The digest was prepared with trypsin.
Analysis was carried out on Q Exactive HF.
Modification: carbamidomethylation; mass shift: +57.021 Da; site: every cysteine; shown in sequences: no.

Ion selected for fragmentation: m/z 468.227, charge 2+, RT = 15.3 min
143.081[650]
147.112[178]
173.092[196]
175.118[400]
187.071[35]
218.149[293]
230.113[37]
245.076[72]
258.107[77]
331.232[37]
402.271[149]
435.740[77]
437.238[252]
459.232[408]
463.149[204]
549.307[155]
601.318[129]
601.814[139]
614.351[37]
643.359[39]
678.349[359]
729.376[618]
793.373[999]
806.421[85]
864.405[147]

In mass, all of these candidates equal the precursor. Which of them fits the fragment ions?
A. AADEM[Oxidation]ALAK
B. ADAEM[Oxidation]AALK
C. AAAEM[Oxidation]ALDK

A, sequence AADEM[Oxidation]ALAK. The counts of b and y ions that match are 10 for A, 8 for B and 4 for C.

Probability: 99%
Assignments: y1+ 147.11, y2+ 218.15, y3+ 331.23, y4+ 402.27, y5+ 549.31, y6+ 678.35, y7+ 793.37, y8+ 864.41, b2+ 143.08, b3+ 258.11, y6-CH4SO+ 614.35, y7-CH4SO+ 729.38, a3+ 230.11, internal AD 187.07, internal DE 245.08, internal ADEM[Oxidation] 463.15